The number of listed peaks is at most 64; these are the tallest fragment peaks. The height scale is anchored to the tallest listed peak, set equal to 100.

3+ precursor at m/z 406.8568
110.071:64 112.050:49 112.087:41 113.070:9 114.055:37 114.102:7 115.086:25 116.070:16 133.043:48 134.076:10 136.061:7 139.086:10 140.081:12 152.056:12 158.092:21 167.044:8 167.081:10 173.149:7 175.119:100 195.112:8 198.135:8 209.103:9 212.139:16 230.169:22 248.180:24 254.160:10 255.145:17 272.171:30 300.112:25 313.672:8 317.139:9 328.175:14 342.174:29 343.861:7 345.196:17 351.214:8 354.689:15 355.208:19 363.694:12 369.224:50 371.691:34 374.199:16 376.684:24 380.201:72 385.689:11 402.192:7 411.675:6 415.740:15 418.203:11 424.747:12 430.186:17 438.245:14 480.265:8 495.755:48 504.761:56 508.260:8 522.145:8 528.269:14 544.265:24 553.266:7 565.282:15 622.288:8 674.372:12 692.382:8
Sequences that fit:
#1 (ac)-AC(cam)RPRS(ph)PPR - near certain
Mods: acetylation on the N-terminus, carbamidomethylation on C2 and phosphorylation on S6
Elemental formula: C46H80N19O16PS
Calculated mass: 1217.5489 Da
From protein: Histone RNA hairpin-binding protein (SLBP, Q14493)
Position in protein: 2-10
Peak assignments:
175.119  y1
272.171  y2
369.224  y3
114.055  b1
430.186  b3
342.174  b5++
158.092  y1-NH3
254.160  y2-H2O
255.145  y2-NH3
351.214  y3-H2O
438.245  y4-H3PO4
376.684  b6-H3PO4++
402.192  a3
374.199  p-H3PO4+++
112.087  imm. R-NH3
133.043  imm. C(cam)

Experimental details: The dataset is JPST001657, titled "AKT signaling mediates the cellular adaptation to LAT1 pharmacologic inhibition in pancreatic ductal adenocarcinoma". The sample originates from Homo sapiens. Digested with trypsin. The spectra were recorded on Q Exactive.